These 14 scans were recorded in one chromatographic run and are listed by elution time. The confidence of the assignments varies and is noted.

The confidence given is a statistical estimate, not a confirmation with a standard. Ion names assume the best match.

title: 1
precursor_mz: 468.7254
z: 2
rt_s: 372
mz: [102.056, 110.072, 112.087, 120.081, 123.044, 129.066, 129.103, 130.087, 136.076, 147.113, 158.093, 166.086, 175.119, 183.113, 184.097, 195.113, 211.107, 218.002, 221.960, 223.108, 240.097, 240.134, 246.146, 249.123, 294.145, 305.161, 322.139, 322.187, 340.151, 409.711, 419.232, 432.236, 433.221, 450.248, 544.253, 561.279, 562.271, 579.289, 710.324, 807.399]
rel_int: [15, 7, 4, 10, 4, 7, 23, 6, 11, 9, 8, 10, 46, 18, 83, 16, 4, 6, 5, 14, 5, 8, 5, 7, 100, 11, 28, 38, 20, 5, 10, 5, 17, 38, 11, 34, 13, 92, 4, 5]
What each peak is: nothing assigned
Proposed sequence: no peptide assigned

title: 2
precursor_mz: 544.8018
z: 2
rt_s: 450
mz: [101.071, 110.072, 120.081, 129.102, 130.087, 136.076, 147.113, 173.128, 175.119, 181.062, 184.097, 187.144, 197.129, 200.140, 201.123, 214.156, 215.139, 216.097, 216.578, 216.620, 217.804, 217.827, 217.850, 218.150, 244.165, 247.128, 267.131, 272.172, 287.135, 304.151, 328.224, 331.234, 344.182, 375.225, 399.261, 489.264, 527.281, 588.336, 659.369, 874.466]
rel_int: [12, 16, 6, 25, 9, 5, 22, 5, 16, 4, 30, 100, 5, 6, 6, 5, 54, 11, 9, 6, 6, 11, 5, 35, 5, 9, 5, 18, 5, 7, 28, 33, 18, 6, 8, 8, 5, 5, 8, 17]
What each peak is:
- y(1) +K, 147.113
- y(2) +K(+100.02), 375.225
- y(3) +N, 489.264
- y(4) +V, 588.336
- y(5) +A, 659.369
- y(7) +SQ, 874.466
- b(2) +TI, 215.139
- y(1)-H2O, 129.102
- y(1)-NH3, 130.087
- b(2)-H2O, 197.129
- a(2), 187.144
- int. SQA, 287.135
- imm Q, 101.071
Proposed sequence: TISQAVNK(+100.02)K, 0.95
Chemical formula: C46H81N13O17 | Error: +1.6 ppm | Explained intensity: 46% | Cleavages seen: 6 of 8 | Stretches of unproven order: T1-I2, S3-Q4

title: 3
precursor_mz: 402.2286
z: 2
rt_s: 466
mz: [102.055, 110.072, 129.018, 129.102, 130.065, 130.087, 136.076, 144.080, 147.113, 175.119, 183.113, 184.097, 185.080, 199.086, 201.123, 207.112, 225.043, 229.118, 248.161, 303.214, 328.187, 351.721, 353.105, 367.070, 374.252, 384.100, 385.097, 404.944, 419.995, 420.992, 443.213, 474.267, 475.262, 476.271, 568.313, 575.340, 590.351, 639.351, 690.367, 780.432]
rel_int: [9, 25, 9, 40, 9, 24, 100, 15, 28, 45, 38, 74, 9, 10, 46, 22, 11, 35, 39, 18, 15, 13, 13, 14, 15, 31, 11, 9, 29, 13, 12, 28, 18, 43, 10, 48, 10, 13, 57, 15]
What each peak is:
- y(1) +K, 147.113
- y(2) +T, 248.161
- y(4) +DI, 476.271
- y(5) +V, 575.340
- b(2) +DL, 229.118
- b(3) +V, 328.187
- b(4) +D, 443.213
- y(1)-H2O, 129.102
- y(1)-NH3, 130.087
- a(2), 201.123
Proposed sequence: DLVDITK, 0.70; or EVVLSEK, 0.15

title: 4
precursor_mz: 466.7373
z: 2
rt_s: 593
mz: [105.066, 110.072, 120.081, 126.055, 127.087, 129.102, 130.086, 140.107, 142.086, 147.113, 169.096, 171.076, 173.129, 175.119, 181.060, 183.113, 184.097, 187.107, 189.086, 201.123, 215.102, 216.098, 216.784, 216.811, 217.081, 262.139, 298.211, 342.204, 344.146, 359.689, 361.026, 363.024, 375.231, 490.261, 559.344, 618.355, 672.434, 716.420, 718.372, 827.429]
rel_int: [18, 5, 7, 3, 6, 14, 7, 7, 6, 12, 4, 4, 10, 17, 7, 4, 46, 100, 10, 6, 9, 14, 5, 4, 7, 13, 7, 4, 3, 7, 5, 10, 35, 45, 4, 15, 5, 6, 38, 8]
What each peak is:
- y(1) +R, 175.119
- y(3) +SI, 375.231
- y(4) +D, 490.261
- y(5) +K(+100.02), 718.372
- y(5)++, 359.689
- b(2) +DV, 215.102
- a(2), 187.107
- int. SI-CO, 173.129
- int. SI-H2O, 183.113
- int. SI, 201.123
- int. K(+100.02)D, 344.146
Proposed sequence: DVK(+100.02)DSIR, 0.65

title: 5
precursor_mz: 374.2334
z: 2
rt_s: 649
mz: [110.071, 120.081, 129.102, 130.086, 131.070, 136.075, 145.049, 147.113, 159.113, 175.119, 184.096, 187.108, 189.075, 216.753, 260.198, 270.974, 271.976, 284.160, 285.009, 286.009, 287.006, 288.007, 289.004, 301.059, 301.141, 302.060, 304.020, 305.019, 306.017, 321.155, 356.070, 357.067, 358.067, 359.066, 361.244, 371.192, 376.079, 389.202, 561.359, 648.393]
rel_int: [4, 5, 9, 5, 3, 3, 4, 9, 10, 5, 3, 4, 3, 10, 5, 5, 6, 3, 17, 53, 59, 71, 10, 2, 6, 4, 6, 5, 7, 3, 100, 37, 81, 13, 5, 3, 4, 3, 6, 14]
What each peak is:
- y(1) +K, 147.113
- y(2) +L, 260.198
- y(3) +T, 361.244
- y(5) +SL, 561.359
- y(6) +S, 648.393
- b(2) +VS, 187.108
- y(1)-H2O, 129.102
- y(1)-NH3, 130.086
- a(2), 159.113
Proposed sequence: VSSLTLK, 0.85
Chemical formula: C33H62N8O11 | Error: -2.1 ppm | Explained intensity: 11% | Cleavages seen: 5 of 6 | Stretches of unproven order: S3-L4

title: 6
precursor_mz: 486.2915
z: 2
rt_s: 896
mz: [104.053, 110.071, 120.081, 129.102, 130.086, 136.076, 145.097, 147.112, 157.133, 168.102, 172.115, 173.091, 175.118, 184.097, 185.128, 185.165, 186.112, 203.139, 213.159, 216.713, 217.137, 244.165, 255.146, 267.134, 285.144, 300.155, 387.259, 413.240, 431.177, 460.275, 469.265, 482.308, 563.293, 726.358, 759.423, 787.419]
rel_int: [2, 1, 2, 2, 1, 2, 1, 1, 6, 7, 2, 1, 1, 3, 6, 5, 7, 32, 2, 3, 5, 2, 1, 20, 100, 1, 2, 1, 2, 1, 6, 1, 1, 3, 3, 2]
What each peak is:
- y(1) +K, 147.112
- y(4) +LAE, 460.275
- y(6) +AK(+100.02), 759.423
- b(2) +VL, 213.159
- b(7)++, 413.240
- y(1)-H2O, 129.102
- y(1)-NH3, 130.086
- a(2), 185.165
Proposed sequence: VLAK(+100.02)LAEK, 0.40

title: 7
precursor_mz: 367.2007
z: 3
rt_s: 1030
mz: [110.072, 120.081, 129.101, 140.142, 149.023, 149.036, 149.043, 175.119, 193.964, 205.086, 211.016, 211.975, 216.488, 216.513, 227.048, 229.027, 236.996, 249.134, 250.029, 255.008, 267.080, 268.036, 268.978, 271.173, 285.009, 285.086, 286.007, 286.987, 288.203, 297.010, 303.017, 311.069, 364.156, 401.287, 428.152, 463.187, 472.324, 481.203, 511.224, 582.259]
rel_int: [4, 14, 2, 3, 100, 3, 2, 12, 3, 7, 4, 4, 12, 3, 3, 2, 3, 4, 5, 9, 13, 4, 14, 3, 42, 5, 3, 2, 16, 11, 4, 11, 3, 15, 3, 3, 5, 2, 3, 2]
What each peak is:
- y(1) +R, 175.119
- y(2) +I, 288.203
- y(3) +I, 401.287
- y(4) +A, 472.324
- b(3) +K(+100.02)HD, 481.203
- y(2)-NH3, 271.173
- imm H, 110.072
- imm F, 120.081
Proposed sequence: K(+100.02)HDFAIIR, 0.80

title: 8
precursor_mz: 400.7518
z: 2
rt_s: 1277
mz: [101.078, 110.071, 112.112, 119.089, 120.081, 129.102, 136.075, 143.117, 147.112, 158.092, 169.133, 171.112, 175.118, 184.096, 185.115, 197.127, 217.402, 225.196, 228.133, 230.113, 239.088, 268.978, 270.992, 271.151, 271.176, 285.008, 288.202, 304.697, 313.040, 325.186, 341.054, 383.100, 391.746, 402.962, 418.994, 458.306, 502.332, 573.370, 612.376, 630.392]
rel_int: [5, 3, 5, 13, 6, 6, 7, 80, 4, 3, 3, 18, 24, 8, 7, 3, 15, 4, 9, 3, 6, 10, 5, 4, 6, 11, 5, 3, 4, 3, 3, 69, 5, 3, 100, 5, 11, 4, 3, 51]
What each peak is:
- y(1) +R, 175.118
- y(2) +L, 288.202
- y(4) +TL, 502.332
- y(5) +A, 573.370
- y(6) +G, 630.392
- b(2) +GL, 171.112
- b(3) +G, 228.133
- y(1)-NH3, 158.092
- y(2)-NH3, 271.176
- y(6)-H2O, 612.376
- a(2), 143.117
- parent-H2O++, 391.746
- int. GAT, 230.113
Proposed sequence: GLGATLLR, 0.85
Chemical formula: C35H65N11O10 | Error: -3.2 ppm | Explained intensity: 41% | Cleavages seen: 5 of 7 | Stretches of unproven order: G1-L2, T5-L6

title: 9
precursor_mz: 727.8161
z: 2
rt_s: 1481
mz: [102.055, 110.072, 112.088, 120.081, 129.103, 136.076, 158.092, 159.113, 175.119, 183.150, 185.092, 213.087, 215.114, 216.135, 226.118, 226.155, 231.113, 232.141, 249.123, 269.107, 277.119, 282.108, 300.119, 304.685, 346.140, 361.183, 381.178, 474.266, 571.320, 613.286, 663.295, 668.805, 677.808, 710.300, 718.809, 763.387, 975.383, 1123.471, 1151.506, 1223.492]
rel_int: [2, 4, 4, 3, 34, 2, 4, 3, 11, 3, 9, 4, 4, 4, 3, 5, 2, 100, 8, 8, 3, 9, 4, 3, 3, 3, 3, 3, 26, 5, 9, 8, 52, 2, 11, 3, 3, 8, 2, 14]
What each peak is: nothing assigned
Proposed sequence: none found

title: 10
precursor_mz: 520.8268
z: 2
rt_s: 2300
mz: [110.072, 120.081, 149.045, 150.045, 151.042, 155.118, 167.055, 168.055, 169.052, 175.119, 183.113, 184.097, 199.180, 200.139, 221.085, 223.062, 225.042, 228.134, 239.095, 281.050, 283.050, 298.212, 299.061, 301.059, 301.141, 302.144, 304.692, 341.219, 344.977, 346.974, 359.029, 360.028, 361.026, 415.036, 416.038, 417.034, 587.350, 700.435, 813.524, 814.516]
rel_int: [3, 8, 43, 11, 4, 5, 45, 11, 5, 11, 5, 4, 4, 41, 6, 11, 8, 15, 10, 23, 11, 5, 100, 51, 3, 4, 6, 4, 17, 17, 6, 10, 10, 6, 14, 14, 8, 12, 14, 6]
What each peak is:
- y(1) +R, 175.119
- y(5), 587.350
- y(6) +I, 700.435
- y(7) +I, 813.524
- b(2) +NI, 228.134
- b(3) +I, 341.219
- a(2), 200.139
Proposed sequence: NIIIALIDR, 0.65

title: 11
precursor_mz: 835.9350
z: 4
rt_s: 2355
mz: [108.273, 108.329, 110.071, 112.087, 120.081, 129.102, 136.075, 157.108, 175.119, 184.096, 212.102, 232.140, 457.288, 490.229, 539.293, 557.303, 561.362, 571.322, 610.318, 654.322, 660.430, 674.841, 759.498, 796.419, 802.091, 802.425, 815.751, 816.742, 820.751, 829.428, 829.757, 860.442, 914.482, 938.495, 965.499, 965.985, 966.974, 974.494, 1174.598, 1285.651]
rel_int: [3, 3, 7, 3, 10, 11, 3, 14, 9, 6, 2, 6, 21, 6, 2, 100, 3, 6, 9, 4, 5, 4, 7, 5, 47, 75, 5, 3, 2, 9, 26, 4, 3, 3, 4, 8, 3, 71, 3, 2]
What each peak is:
- y(5), 561.362
- y(6) +V, 660.430
- y(7) +V, 759.498
- b(3) +FNK(+100.02), 490.229
- y(1)-H2O, 129.102
- imm H, 110.071
- imm F, 120.081
Proposed sequence: FNK(+100.02)LFLNEDDKPHNPM(+15.99)VNAGAIVVTSLIK, 0.60

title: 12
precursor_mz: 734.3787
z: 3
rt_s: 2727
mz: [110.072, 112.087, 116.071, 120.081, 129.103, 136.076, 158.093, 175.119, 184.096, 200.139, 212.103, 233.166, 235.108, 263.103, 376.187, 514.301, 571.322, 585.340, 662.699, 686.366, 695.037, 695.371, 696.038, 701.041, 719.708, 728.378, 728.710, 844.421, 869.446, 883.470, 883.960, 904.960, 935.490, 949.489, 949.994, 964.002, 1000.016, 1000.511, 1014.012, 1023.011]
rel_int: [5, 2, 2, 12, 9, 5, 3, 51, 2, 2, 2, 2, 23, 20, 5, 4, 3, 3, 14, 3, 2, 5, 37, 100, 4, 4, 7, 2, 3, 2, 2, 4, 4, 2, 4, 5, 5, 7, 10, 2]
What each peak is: nothing assigned
Proposed sequence: none found

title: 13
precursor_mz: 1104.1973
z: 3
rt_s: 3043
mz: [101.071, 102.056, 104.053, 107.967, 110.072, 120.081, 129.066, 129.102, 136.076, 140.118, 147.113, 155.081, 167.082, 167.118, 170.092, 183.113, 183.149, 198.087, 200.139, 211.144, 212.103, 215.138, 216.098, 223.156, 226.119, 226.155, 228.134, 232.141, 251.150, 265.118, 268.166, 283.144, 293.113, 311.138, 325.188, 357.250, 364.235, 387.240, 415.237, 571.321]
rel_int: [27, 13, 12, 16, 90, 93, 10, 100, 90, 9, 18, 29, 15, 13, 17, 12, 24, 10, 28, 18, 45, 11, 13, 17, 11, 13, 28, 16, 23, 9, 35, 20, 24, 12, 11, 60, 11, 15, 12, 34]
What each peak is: nothing assigned
Proposed sequence: unassigned

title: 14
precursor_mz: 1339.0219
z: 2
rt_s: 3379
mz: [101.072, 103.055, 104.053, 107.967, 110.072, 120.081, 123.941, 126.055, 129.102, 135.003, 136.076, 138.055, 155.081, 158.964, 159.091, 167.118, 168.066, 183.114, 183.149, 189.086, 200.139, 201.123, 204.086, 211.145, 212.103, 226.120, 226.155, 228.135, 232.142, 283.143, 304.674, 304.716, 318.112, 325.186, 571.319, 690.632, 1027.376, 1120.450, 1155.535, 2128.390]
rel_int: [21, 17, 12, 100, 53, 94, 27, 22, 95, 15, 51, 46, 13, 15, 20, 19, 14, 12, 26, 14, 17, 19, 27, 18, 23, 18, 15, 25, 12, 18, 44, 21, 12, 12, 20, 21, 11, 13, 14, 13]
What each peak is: nothing assigned
Proposed sequence: unidentified

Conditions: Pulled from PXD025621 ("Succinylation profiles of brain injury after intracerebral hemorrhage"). Species sampled: Mus musculus. The study asks how lysine succinylation of brain proteins changes after intracerebral hemorrhage in mice. Hemorrhage was induced by collagenase injection into the left striatum, with saline-injected sham controls. Brain tissue was taken 3 days later for label-free quantitative succinylproteomics, with three biological replicates per group. Protein cleavage by trypsin. Mass spectrometer Q Exactive HF, fragmentation HCD.